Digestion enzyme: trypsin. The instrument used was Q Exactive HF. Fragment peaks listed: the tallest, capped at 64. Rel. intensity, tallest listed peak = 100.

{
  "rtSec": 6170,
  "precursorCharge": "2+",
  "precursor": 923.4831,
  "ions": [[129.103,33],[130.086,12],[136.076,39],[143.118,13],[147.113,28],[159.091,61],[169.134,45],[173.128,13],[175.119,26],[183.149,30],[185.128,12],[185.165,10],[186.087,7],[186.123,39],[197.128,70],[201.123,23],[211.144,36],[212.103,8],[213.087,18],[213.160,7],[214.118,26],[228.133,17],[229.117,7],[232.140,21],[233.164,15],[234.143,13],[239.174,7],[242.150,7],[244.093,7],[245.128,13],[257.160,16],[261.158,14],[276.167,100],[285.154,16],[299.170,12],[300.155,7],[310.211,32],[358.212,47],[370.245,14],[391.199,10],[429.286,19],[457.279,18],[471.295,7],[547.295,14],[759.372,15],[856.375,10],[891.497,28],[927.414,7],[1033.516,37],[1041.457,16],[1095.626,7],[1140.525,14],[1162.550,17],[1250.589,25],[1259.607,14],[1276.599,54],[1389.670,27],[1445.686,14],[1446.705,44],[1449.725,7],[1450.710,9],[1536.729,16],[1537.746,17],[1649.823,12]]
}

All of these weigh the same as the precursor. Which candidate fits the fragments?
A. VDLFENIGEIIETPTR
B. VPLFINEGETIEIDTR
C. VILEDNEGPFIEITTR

The answer is B, VPLFINEGETIEIDTR. Ion matches (b and y): 2 for A, 12 for B and 3 for C.

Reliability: firm
Explained peaks:
169.134 a2
175.119 y1
197.128 b2
276.167 y2
310.211 b3
358.212 internal PLF
391.199 y3
429.286 a4
457.279 b4
471.295 internal PLFI
1033.516 y9
1162.550 y10
1276.599 y11
1389.670 y12
1536.729 y13
1649.823 y14